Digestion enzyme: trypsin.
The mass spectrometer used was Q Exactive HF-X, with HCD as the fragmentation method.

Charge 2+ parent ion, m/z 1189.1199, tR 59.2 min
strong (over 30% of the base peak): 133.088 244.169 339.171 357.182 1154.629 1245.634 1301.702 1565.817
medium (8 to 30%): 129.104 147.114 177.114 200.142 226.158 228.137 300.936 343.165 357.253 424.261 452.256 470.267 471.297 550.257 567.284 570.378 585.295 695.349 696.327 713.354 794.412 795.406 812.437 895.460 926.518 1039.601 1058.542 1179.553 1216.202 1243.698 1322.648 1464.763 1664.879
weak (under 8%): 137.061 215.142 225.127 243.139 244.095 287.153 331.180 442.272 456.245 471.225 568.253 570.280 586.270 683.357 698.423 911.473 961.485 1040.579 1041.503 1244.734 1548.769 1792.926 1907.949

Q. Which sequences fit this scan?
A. ELNLDQVTYFDLNNQVNIPK 99%

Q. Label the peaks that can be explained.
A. 147.114 -> y1; 244.169 -> y2; 357.253 -> y3; 471.297 -> y4; 698.423 -> y6; 926.518 -> y8; 1039.601 -> y9; 1154.629 -> y10; 1301.702 -> y11; 1464.763 -> y12; 1565.817 -> y13; 1664.879 -> y14; 1792.926 -> y15; 1907.949 -> y16; 243.139 -> b2; 357.182 -> b3; 470.267 -> b4; 585.295 -> b5; 713.354 -> b6; 129.104 -> y1-H2O; 226.158 -> y2-H2O; 1548.769 -> y13-NH3; 225.127 -> b2-H2O; 339.171 -> b3-H2O; 452.256 -> b4-H2O; 567.284 -> b5-H2O; 695.349 -> b6-H2O; 696.327 -> b6-NH3; 794.412 -> b7-H2O; 795.406 -> b7-NH3; 895.460 -> b8-H2O; 215.142 -> a2; 442.272 -> a4; 200.142 -> int LN-CO; 228.137 -> int LN; 244.095 -> int DQ; 343.165 -> int NLD; 424.261 -> int VNIP; 471.225 -> int NLDQ

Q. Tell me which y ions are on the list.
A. y1, y2, y3, y4, y6, y8, y9, y10, y11, y12, y13, y14, y15 and y16.